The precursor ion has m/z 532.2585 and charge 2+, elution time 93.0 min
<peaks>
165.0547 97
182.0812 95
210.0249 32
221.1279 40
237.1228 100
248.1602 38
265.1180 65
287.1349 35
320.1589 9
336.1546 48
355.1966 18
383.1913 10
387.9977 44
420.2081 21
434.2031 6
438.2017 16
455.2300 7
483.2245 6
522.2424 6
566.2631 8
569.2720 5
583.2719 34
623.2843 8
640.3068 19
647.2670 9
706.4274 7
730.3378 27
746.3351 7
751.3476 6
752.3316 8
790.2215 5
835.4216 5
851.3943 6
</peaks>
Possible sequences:
- TYAFTGQIY	secure, 98%
Modified residues: none; Elemental formula: C51H70N10O15; Monoisotopic mass: 1062.5022 Da; Mass error: +0.2 ppm; Intensity explained: 47%; Backbone bonds with an ion: 4 of 8; Protein: Hemopexin (hpxb, A0A1S3MVQ2); Protein positions: 268-276; Protein's organism: Salmo salar; Termini: one end was not made by the enzyme; Residues the ladder does not order: T1-Y2, T5-I8
Fragment annotation: 182.0812 y1; 237.1228 a2; 265.1180 b2; 287.1349 int TGQ; 320.1589 int AFT; 336.1546 b3; 434.2031 int FTGQ; 455.2300 a4; 483.2245 b4; 566.2631 b5-H2O; 623.2843 b6-H2O; 751.3476 b7-H2O; 752.3316 b7-NH3

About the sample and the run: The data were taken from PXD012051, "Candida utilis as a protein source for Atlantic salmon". Organism: Salmo salar. Sample conditions: material: blood plasma. Digestion protease: trypsin. Instrument for these spectra: Q Exactive.